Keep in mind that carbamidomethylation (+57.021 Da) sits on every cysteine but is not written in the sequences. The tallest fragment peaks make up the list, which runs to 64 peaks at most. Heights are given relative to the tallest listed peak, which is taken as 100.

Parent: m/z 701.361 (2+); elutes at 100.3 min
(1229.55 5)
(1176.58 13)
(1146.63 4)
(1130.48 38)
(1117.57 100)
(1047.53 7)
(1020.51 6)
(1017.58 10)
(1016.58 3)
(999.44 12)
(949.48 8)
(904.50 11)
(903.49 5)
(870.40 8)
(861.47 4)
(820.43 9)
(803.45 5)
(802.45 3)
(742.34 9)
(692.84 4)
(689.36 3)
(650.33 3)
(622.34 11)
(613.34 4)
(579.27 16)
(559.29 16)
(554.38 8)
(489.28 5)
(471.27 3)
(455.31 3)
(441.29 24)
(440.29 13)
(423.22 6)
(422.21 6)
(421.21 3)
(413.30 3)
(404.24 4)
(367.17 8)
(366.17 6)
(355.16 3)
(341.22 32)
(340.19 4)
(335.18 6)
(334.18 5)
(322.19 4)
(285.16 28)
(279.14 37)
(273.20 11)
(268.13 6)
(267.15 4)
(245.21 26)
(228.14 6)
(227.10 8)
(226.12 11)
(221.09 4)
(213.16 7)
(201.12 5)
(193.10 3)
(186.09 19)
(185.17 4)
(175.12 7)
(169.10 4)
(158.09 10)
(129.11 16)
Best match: NAVPAEGLQAEFR [0.99]
Mods: none; Formula: C61H96N18O20; Monoisotopic mass: 1400.7048 Da; Share of listed intensity explained: 33%; Protein match: Glutamate--cysteine ligase (gsh, Q2KC22); Protein positions: 371-383; Precursor neutral mass: 1400.707 Da; Order not shown by the fragments: N1-A2, G7-L8, Q9-E11
Marked peaks: a2 158.09, y1 175.12, b2 186.09, b3-H2O 267.15, b3-NH3 268.13, b3 285.16, y2 322.19, PAEG internal 355.16, y10 2+ 559.29, y5 650.33, y7 820.43, y8 949.48, y9 1020.51, y10 1117.57

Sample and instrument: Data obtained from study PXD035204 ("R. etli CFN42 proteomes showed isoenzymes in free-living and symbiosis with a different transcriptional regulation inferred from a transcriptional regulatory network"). Organism of origin: Rhizobium etli CFN 42. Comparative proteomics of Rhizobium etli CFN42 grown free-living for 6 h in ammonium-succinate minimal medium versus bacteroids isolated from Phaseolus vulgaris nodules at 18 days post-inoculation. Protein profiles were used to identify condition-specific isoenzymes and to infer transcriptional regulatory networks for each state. Experimental condition: strain: CFN42; material: bacteroids from root nodules; setting: symbiosis with Phaseolus vulgaris; time: 18 days post-inoculation. Proteins were digested with trypsin. Acquisition details: instrument LTQ, fragmentation HCD.